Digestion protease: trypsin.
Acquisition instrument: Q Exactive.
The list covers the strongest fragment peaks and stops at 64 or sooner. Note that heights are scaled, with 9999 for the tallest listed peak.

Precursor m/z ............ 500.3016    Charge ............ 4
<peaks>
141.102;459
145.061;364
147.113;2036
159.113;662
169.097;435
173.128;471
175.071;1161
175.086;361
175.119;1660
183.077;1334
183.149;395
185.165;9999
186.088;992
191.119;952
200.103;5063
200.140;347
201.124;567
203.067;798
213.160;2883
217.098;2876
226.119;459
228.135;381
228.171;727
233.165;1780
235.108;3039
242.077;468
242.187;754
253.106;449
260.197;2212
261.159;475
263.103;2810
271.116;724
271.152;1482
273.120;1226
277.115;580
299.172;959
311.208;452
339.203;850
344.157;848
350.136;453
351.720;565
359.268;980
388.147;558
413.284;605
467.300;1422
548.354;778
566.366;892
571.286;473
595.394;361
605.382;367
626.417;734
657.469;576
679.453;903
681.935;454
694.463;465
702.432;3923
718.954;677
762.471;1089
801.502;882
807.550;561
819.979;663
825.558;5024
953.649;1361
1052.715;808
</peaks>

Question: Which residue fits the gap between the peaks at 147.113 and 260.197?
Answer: Gap 113.084: leucine or isoleucine (L/I), residue mass 113.084.

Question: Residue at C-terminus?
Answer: Lysine [K].

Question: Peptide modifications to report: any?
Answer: No, none.

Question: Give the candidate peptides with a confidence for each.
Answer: VLFDSGQAQVKPAGLKVLK
Certainty: almost certain, 99%

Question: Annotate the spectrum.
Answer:
y(1): 147.113
y(2): 260.197
y(3): 359.268
y(6): 657.469
y(8): 825.558
y(8)++: 413.284
y(9): 953.649
y(10): 1052.715
y(12)++: 626.417
y(14)++: 718.954
y(15)++: 762.471
y(16)++: 819.979
b(2): 213.160
y(2)-H2O: 242.187
y(13)-NH3++: 681.935
a(2): 185.165
int(PAG): 226.119
int(SGQ): 273.120
int(AQV): 299.172
int(PAGL): 339.203
int(SGQA): 344.157
int(FDS): 350.136
int(DSGQ): 388.147
int(PAGLK): 467.300
int(PAGLKV): 566.366

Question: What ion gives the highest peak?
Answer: Peak m/z 185.165 -> a(2): the first 2 residues (VL), charge 1+, minus CO.